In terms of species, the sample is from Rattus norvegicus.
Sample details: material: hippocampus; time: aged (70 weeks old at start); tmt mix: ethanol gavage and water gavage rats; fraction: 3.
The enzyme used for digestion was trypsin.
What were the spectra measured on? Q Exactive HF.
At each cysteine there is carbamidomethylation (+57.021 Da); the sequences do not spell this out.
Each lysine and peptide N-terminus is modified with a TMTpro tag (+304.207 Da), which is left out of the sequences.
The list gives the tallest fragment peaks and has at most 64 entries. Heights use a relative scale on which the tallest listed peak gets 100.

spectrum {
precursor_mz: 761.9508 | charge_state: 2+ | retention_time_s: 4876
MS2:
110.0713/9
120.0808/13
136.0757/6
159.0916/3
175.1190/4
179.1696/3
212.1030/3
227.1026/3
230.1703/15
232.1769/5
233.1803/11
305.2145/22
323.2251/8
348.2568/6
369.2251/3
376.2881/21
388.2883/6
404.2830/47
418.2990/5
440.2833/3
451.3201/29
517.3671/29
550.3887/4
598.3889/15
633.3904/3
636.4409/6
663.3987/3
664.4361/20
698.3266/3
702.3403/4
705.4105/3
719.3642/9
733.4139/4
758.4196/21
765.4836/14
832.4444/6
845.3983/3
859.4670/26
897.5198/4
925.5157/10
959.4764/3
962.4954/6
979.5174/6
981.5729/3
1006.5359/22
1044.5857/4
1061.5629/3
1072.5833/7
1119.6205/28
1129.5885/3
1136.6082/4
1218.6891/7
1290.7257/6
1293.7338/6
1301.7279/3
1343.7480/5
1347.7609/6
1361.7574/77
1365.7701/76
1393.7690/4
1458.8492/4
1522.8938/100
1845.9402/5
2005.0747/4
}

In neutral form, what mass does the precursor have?
The calculation (m/z − 1.00728) × 2 returns 1521.887 Da.

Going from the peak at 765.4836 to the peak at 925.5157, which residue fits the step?
The interval measures 160.0321 and matches cysteine (C) with carbamidomethylation, residue mass 160.0306.

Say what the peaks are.
451.3201: y1
598.3889: y2
758.4196: y3
859.4670: y4
1006.5359: y5
1119.6205: y6
404.2830: b1
517.3671: b2
664.4361: b3
765.4836: b4
925.5157: b5
1072.5833: b6
376.2881: a1
636.4409: a3
897.5198: a5
1044.5857: a6
1522.8938: parent
120.0808: immonium F
305.2145: cleaved tag

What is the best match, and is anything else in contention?
* VLFTCFK (confidence 99%)

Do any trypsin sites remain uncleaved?
Count: 0.